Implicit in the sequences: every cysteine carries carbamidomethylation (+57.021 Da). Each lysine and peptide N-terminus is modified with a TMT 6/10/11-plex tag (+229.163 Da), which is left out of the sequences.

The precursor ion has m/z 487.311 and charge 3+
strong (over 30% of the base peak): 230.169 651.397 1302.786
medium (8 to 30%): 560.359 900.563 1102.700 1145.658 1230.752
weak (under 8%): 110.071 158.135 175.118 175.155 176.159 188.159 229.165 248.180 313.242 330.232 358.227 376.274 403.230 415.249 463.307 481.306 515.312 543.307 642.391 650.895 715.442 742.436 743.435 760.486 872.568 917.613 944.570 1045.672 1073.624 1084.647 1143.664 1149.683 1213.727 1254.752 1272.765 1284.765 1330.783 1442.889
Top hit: QGQKPSK
Posterior probability: 0.99
Competing matches: -
Formula: C56[13C]12H117N14[15N]3O17
Share of listed intensity explained: 33%
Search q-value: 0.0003
From protein: Histone deacetylase complex subunit SAP130 C-terminal domain-containing protein (NEMVEDRAFT_v1g223286, A7T788)
Identified fragments: cleaved tag at 230.169, a1 at 330.232, b1 at 358.227, y1 at 376.274, b2 at 415.249, y2 at 463.307, prec-H2O 3+ at 481.306, a3 at 515.312, b3 at 543.307, y3 at 560.359, a4 at 872.568, b4 at 900.563, y4 at 917.613, y5 at 1045.672, b6 at 1084.647, y6 at 1102.700

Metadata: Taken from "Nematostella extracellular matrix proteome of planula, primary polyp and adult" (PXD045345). The analysed material came from Nematostella vectensis. The sample: material: decellularized mesoglea (extracellular matrix). Digestion was done with trypsin. What were the spectra measured on? Q Exactive.